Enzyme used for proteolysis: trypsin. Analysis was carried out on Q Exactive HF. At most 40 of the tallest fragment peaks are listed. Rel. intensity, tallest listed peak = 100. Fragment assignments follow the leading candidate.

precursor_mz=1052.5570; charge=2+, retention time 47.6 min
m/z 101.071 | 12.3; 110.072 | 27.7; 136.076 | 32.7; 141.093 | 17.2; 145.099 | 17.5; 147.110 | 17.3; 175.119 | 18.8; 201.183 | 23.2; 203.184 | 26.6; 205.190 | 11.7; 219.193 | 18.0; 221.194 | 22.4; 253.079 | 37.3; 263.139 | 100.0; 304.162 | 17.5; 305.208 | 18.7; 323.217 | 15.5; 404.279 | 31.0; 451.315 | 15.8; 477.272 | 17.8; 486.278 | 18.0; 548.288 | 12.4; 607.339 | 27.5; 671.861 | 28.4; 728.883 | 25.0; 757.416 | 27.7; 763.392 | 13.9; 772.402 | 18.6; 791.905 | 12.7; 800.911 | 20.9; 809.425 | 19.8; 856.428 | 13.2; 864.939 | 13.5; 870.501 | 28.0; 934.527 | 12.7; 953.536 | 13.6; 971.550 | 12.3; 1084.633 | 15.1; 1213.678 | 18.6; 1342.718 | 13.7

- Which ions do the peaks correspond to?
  {"immonium Q": 101.07, "immonium H": 110.07, "y2": 263.14, "b1": 404.28, "b8++": 607.34, "b9++": 671.86, "b10++": 728.88, "b4": 757.42, "b11-H2O++": 763.39, "b11++": 772.40, "b12-H2O++": 791.91, "b12++": 800.91, "b13-NH3++": 856.43, "b13++": 864.94, "b5": 870.50, "b6-H2O": 953.54, "b6": 971.55, "b7": 1084.63, "b8": 1213.68, "b9": 1342.72}

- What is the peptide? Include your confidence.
  (+304.21)-VSHEITLEENSGQIPF
P(correct): 90%